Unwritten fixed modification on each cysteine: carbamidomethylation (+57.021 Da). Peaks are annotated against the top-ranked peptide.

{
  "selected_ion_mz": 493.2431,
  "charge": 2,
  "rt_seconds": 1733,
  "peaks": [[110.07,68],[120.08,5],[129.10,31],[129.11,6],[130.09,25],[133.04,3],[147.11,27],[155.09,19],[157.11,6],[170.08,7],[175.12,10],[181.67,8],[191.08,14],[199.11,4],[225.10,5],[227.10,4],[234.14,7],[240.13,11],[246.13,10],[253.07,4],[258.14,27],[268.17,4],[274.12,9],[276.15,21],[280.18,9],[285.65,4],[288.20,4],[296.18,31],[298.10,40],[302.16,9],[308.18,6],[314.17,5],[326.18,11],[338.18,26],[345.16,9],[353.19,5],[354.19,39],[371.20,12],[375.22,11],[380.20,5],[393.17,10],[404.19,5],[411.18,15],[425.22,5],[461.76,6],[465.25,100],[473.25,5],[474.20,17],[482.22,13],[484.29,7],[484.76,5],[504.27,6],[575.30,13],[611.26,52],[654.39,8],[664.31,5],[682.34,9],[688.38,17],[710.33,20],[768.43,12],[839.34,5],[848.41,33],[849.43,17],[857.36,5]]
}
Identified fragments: y1 at 147.11 | y2 at 276.15 | y3 at 375.22 | y4 at 504.27 | y5 at 575.30 | y6 at 688.38 | y7 at 848.41 | b2 at 298.10 | b3 at 411.18 | b4 at 482.22 | b5 at 611.26 | b6 at 710.33 | y1-H2O at 129.10 | y1-NH3 at 130.09 | y2-H2O at 258.14 | b3-H2O at 393.17 | int(CI-CO) at 246.13 | int(CI) at 274.12 | int(IAE) at 314.17 | int(CIA) at 345.16 | int(CIAE) at 474.20 | H immonium at 110.07 | C(cam) immonium at 133.04
Proposed peptides:
- HCIAEVEK: near certain, 99%
Calculated monoisotopic mass: 984.4699 Da
Intensity explained: 51%
Bond coverage: 7 of 7
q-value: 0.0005
Protein: Albumin (ALB, P02769)
Protein positions: 311-318
Specificity: one end was not made by the enzyme
Stretches of unproven order: none

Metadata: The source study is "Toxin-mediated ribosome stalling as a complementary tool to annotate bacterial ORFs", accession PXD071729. This one is from Mycobacterium tuberculosis H37Rv. Proteolysis: trypsin. The data come from Orbitrap Eclipse.